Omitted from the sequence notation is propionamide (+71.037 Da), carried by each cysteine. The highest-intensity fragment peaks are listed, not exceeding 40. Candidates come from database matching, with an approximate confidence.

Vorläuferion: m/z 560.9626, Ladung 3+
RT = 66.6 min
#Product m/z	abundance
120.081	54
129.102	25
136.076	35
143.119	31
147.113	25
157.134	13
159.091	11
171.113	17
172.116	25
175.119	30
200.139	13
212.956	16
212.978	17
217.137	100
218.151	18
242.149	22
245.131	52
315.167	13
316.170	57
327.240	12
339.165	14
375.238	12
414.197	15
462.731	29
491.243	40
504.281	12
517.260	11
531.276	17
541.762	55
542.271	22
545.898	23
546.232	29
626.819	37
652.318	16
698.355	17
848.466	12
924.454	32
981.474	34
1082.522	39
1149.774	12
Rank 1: MLALGITGPEGHELSR (near certain)
Formula: C72H121N21O23S
Calculated monoisotopic mass: 1679.8665 Da
Error: -0.3 ppm
Share of listed intensity explained: 58%
Cleavages seen: 10 of 15
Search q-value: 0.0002
Taxon: Bos taurus
Observed mass: 1679.866 Da
Residues whose order the peaks leave open: M1-L2, G5-I6, P9-E10, G11-H12, L14-S15
Ion assignments:
a_2: 217.14
b_3: 316.17
y_10++: 541.76
b_2: 245.13
y_9++: 491.24
y_10: 1082.52
y_12++: 626.82
y_9: 981.47
y_8: 924.45
LG-CO internal: 143.12
y_1: 175.12
y_8++: 462.73
ALG internal: 242.15
y_6: 698.36
LG internal: 171.11
y_4: 504.28
y_3: 375.24

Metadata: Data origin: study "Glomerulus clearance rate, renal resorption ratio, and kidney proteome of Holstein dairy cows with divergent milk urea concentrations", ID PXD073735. Sample: Bos taurus. Sample details: strain: German Holstein; material: kidney cortex and medulla; medium: total mixed ration, 15% crude protein. For digestion, trypsin was used. Recorded on Q Exactive HF.